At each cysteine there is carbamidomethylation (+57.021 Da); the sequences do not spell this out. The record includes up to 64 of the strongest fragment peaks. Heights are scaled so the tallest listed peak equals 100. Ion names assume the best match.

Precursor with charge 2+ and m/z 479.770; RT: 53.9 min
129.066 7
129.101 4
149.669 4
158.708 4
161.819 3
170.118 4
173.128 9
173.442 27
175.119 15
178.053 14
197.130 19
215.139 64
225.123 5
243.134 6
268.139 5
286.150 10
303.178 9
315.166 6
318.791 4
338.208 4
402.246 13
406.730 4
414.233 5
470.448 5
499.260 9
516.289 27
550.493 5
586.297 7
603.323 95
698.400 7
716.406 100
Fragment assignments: {"y1+ +R": 175.119, "y2+ +Q": 303.178, "y3+ +V": 402.246, "y4+ +N": 516.289, "y5+ +S": 603.323, "y6+ +L": 716.406, "b2+ +EI": 243.134, "y2-NH3+": 286.150, "y4-NH3+": 499.260, "y5-NH3+": 586.297, "y6-H2O+": 698.400, "b2-H2O+": 225.123, "b3-H2O+": 338.208, "a2+": 215.139, "internal-LSN": 315.166, "internal-LSNV": 414.233}
Candidate sequences:
1) EILSNVQR [99%]
Chemical formula: C40H71N13O14
Intensity explained: 77%
Taxon: Mus musculus
Precursor neutral mass: 957.525 Da
Stretches of unproven order: E1-I2

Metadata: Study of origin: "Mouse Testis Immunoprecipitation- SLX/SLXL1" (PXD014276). In terms of species, the sample is from Mus musculus. Sample details: material: testis lysate; treatment: SLX/SLXL1 antibody immunoprecipitation. Digestion protease: trypsin. Which fragmentation method? HCD.